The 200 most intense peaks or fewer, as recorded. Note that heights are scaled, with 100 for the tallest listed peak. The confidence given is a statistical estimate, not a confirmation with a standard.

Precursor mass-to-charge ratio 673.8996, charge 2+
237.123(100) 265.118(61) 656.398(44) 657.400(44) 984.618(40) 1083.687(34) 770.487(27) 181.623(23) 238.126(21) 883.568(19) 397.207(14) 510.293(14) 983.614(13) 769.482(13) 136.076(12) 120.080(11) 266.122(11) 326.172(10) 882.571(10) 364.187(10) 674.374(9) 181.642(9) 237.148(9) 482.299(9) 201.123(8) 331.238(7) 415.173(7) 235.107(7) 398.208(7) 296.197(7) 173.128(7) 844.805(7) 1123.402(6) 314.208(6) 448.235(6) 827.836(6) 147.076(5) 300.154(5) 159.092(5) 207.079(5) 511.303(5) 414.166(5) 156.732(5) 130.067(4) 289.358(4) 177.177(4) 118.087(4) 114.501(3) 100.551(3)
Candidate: TYVTLLPLDAIK (confidence 99%)
PTMs: none
Monoisotopic mass: 1345.7857 Da
Precursor mass error: -0.8 ppm
Cleavages seen: 6 of 11
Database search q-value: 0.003
Peptide ends: one end was not made by the enzyme
Fragment matches:
  331.238 y(3)
  656.398 y(6)
  769.482 y(7)
  882.571 y(8)
  983.614 y(9)
  265.118 b(2)
  364.187 b(3)
  314.208 y(3)-NH3
  237.123 a(2)
  173.128 internal VT-CO
  201.123 internal VT
  300.154 internal LDA
  326.172 internal PLD
  397.207 internal PLDA
  510.293 internal PLDAI
  136.076 Y immonium
  238.126 a(2) M+1
  266.122 b(2) M+1
  398.208 internal PLDA M+1

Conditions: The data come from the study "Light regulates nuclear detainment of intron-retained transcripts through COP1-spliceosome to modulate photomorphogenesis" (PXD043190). The specimen is from Arabidopsis thaliana. Sample details: genotype: DCS1 overexpression (YFP tag); treatment: immunoprecipitation bait DCS1 (YFP tag). The peptides result from digestion with trypsin. These are HCD spectra acquired on Orbitrap Fusion.